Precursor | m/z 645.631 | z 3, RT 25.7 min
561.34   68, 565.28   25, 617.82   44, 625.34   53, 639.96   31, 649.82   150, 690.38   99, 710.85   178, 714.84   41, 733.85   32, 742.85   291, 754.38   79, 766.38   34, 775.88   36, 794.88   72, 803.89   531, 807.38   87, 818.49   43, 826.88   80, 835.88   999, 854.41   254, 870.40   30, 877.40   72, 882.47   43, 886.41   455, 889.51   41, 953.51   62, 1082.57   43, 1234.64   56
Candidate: no reliable match
Measured neutral mass: 1933.871 Da

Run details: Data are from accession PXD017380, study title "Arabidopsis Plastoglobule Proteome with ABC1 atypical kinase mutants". Source species: Arabidopsis thaliana. Conditions of this sample: strain: Col-0; time: 2.5 weeks growth; medium: soil, 16 hour photoperiod. Protease for the digest: trypsin. Acquisition instrument: Q Exactive.